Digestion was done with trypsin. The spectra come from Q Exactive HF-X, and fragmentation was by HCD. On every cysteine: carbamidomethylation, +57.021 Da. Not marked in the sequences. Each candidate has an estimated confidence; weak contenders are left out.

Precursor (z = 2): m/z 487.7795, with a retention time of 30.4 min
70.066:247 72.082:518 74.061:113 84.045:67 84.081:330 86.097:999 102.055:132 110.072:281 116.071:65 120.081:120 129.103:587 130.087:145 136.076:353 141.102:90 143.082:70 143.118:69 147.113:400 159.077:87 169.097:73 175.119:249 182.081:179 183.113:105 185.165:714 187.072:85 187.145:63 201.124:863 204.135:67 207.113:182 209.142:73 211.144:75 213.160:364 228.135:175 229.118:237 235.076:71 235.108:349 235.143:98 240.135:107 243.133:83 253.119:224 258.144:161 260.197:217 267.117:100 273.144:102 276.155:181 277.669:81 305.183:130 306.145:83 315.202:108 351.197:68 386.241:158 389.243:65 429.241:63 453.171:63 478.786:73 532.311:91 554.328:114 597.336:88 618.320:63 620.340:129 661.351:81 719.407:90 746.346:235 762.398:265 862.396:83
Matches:
1. VLTEGAVTGK	99%
Theoretical neutral mass: 973.5444 Da | Share of listed intensity explained: 46% | Backbone bonds with an ion: 6 of 9 | Residues the ladder does not order: V1-L2, G5-V7
Annotated peaks: 147.113 [y1] | 204.135 [y2] | 305.183 [y3] | 532.311 [y6] | 661.351 [y7] | 762.398 [y8] | 213.160 [b2] | 129.103 [y1-H2O] | 130.087 [y1-NH3] | 386.241 [y4-H2O] | 258.144 [y6-NH3(2+)] | 429.241 [y9-H2O(2+)] | 185.165 [a2] | 228.135 [int. GAV] | 72.082 [V immonium] | 74.061 [T immonium] | 84.045 [E-H2O immonium] | 84.081 [K-NH3 immonium] | 86.097 [L/I immonium] | 102.055 [E immonium]